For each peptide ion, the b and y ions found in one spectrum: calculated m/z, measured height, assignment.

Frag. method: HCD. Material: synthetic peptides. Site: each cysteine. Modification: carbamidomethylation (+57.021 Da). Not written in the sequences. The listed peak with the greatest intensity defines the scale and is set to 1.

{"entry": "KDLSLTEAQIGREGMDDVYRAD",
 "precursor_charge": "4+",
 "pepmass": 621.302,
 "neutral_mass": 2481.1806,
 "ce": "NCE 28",
 "mz_values": [692.302, 748.844, 524.246, 812.873, 787.420, 930.444, 848.391, 557.329, 986.515, 623.315, 858.457, 658.377, 738.342, 429.732, 912.913, 853.369, 134.045, 361.183, 815.417, 444.245, 493.761, 394.213, 872.930, 312.161, 357.213, 663.791, 760.043, 542.251, 499.565, 721.386, 550.303, 438.245, 205.082, 244.129, 565.930, 979.978, 963.437, 492.708, 329.692, 783.722, 642.627, 262.627],
 "intensity_values": [1.000, 0.815, 0.504, 0.440, 0.381, 0.261, 0.236, 0.181, 0.168, 0.142, 0.117, 0.115, 0.103, 0.098, 0.084, 0.074, 0.061, 0.058, 0.056, 0.051, 0.048, 0.043, 0.041, 0.041, 0.039, 0.034, 0.031, 0.028, 0.026, 0.025, 0.024, 0.023, 0.021, 0.019, 0.017, 0.017, 0.014, 0.014, 0.014, 0.014, 0.010, 0.009],
 "ion": ["y12²⁺", "y13²⁺", "y4", "y14²⁺", "b7", "b17²⁺", "y15²⁺", "b5", "b9", "y5", "b8", "b6", "y6", "b8²⁺", "y16²⁺", "y7", "y1", "y3", "b15²⁺", "b4", "b9²⁺", "b7²⁺", "b16²⁺", "y5²⁺", "b3", "y11²⁺", "b20³⁺", "y14³⁺", "y13³⁺", "b13²⁺", "b10²⁺", "b12³⁺", "y2", "b2", "y15³⁺", "b18²⁺", "y17²⁺", "y8²⁺", "b6²⁺", "b21³⁺", "y17³⁺", "y4²⁺"]}

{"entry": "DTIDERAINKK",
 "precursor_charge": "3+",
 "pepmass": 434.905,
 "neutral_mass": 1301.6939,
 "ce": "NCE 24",
 "mz_values": [543.817, 487.275, 429.761, 217.082, 594.341, 147.113, 365.240, 275.208, 445.193, 389.251, 573.372, 578.801, 330.166, 502.335],
 "intensity_values": [1.000, 0.543, 0.205, 0.162, 0.053, 0.028, 0.009, 0.008, 0.007, 0.007, 0.007, 0.006, 0.005, 0.005],
 "ion": ["y9²⁺", "y8²⁺", "y7²⁺", "b2", "y10²⁺", "y1", "y6²⁺", "y2", "b4", "y3", "y5", "b10²⁺", "b3", "y4"]}

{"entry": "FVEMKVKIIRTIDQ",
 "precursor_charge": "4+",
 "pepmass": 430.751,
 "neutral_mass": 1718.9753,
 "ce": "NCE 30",
 "mz_values": [247.144, 672.905, 147.076, 673.405, 525.309, 376.187, 607.385, 262.103, 787.460, 449.272, 524.976, 486.967, 734.391, 507.227, 622.881, 737.427, 635.322, 415.590],
 "intensity_values": [1.000, 0.466, 0.431, 0.407, 0.382, 0.243, 0.192, 0.117, 0.109, 0.105, 0.083, 0.077, 0.066, 0.043, 0.032, 0.030, 0.023, 0.021],
 "ion": ["b2", "y11²⁺", "y1", "b11²⁺", "b13³⁺", "b3", "y10²⁺", "y2", "b13²⁺", "b11³⁺", "y13³⁺", "b12³⁺", "b6", "b4", "b10²⁺", "y12²⁺", "b5", "b10³⁺"]}

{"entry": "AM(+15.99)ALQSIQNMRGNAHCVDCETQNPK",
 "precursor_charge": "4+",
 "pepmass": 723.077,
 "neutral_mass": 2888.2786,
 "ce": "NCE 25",
 "mz_values": [891.076, 829.702, 290.117, 867.397, 787.016, 219.080, 403.201, 244.166, 758.005, 991.415, 876.388, 720.311, 531.260, 625.761, 1090.483, 1180.020, 694.290, 1079.962, 716.345, 716.357, 147.113, 659.324, 618.292, 587.315],
 "intensity_values": [1.000, 0.513, 0.321, 0.313, 0.311, 0.283, 0.075, 0.053, 0.047, 0.047, 0.046, 0.045, 0.040, 0.037, 0.033, 0.031, 0.020, 0.020, 0.020, 0.020, 0.019, 0.018, 0.018, 0.017],
 "ion": ["y23³⁺", "y21³⁺", "b3", "y22³⁺", "y20³⁺", "b2", "b4", "y2", "y19³⁺", "y8", "y7", "y18³⁺", "b5", "y10²⁺", "y9", "y20²⁺", "y11²⁺", "y18²⁺", "b13²⁺", "y6", "y1", "b12²⁺", "b6", "y5"]}

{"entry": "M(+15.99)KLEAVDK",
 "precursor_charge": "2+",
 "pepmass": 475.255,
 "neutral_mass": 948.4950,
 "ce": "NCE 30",
 "mz_values": [674.372, 262.140, 147.113, 561.288, 276.138, 432.245, 389.222, 589.301, 688.370, 802.467, 361.208, 803.397, 401.737, 518.264],
 "intensity_values": [1.000, 0.627, 0.484, 0.463, 0.295, 0.270, 0.203, 0.145, 0.144, 0.129, 0.124, 0.104, 0.083, 0.074],
 "ion": ["y6", "y2", "y1", "y5", "b2", "y4", "b3", "b5", "b6", "y7", "y3", "b7", "y7²⁺", "b4"]}